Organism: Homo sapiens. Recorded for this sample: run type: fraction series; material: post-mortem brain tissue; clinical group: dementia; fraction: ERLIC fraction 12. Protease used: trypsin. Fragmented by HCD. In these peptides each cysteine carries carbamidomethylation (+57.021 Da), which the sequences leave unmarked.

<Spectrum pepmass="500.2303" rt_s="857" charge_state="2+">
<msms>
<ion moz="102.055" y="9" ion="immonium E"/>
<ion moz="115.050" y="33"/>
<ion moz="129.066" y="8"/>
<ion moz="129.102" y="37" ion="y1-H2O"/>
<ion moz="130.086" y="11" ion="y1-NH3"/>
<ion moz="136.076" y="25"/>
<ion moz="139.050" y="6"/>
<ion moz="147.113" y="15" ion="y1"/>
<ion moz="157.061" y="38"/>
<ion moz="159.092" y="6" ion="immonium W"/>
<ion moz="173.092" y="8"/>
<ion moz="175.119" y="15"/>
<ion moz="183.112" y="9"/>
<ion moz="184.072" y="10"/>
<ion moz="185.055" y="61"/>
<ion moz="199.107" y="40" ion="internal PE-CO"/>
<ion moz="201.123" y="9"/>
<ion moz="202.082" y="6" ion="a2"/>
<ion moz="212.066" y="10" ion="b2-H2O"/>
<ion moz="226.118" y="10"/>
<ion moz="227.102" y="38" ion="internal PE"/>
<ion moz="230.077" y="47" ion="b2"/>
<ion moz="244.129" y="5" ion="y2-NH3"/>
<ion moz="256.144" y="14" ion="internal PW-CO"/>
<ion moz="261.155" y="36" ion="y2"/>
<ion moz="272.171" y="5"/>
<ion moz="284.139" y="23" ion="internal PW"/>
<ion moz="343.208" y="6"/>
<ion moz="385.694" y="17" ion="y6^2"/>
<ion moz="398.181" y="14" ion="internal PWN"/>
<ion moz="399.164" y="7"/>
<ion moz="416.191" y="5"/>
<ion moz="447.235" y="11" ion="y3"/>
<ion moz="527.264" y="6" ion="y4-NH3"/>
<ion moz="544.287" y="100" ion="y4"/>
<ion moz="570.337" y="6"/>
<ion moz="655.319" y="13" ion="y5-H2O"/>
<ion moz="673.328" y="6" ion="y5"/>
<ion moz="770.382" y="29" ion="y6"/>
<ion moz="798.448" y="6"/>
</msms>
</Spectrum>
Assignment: NN[Deamidated]PEPWNK (0.50); N[Deamidated]NPEPWNK (0.50)
The peaks do not settle the modification site.
Species: Homo sapiens